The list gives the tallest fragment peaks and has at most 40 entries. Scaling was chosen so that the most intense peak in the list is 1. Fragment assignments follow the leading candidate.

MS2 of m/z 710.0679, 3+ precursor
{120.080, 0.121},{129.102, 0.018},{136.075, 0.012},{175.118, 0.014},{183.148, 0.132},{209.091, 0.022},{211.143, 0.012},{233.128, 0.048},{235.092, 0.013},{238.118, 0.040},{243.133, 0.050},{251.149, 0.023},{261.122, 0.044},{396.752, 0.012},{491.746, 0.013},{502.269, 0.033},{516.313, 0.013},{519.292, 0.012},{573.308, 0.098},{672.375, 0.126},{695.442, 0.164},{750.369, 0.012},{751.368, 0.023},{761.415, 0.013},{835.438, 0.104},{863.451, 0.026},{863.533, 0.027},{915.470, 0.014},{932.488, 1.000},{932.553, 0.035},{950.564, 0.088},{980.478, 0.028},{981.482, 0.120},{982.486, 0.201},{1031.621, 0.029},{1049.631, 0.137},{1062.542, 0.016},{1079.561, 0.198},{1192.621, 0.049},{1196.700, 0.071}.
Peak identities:
175.118 y1
502.269 y5
573.308 y6
672.375 y7
835.438 y8
932.488 y9
1079.561 y10
695.442 b7
396.752 b8++
863.533 b9
950.564 b10
1049.631 b11
1196.700 b12
915.470 y9-NH3
1062.542 y10-NH3
211.143 b4-NH3++
932.553 b10-H2O
1031.621 b11-H2O
516.313 b11-H2O++
233.128 internal PY-CO
261.122 internal PY
120.080 Imm-F
136.075 Imm-Y
Call: KPIVVSAPASVFPYVANGGVR
Certainty: 0.99
Modifications: none; Calculated monoisotopic mass: 2127.1841 Da; Precursor mass error: -1.0 ppm; Intensity explained: 75%; Order not fixed by the main ion series: K1-A7, N17-V20

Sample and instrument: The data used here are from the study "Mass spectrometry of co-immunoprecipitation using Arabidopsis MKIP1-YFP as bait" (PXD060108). This one is from Arabidopsis thaliana. Conditions of this sample: strain: Col-0; extract: anti-YFP co-immunoprecipitate. For digestion, trypsin was used. Tandem mass spectra were obtained on Q Exactive. Where isotope peaks gave a fragment's charge, it was converted to its singly charged m/z.